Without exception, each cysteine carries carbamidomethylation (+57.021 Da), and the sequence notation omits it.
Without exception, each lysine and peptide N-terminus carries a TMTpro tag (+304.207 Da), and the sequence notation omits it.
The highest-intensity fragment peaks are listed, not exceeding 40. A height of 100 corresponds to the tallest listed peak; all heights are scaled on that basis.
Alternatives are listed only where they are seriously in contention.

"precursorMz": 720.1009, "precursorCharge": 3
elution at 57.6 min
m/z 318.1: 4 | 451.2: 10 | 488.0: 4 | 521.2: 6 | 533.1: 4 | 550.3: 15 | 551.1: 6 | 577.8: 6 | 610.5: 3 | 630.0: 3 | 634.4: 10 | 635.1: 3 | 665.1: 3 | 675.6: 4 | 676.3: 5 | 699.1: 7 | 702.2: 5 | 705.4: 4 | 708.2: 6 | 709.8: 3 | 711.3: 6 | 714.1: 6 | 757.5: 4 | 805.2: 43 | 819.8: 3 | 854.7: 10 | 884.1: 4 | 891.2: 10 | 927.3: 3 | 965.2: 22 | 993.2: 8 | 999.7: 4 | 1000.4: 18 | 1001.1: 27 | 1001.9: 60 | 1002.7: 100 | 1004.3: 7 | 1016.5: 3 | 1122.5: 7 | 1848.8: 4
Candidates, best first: {"SEIQELKGDVK": 0.99}
Modified residues: only the fixed ones | Chemical formula: C77[13C]21H167N17[15N]6O29 | Error: -0.8 ppm | Matched intensity: 32% | Cleavages seen: 7 of 10 | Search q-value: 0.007 | Protein match: Xin actin-binding repeat-containing protein 1 (XIRP1, Q702N8) | Location: 219-229 | Measured neutral mass: 2157.281 Da | Residues the ladder does not order: I3-Q4, K7-D9
Annotation: 451.2 y1, 550.3 y2, 577.8 y5++, 699.1 y7++, 819.8 y9++, 884.1 y10++, 521.2 b2, 891.2 b5, 1004.3 b6, 805.2 b9++, 854.7 b10++, 705.4 y4-NH3, 709.8 b7-H2O++, 634.4 b3 or y6++, 714.1 parent-H2O+++, 551.1 y2 M+1

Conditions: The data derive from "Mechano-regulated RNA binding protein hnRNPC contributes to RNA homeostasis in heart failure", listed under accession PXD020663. Taxon: Homo sapiens. FASP tryptic digestion, TMTpro 16-plex or TMT 10-plex labelling, basic reversed-phase prefractionation into 10 concatenated fractions, nanoLC on C18 Orbitrap Fusion Lumos, data-dependent SPS-MS3 reporter quantitation. The peptides come from proteins digested with trypsin. The mass spectrometer used was Orbitrap Fusion Lumos, with CID as the fragmentation method. Fragments were measured at unit resolution, so match them within 0.5 m/z.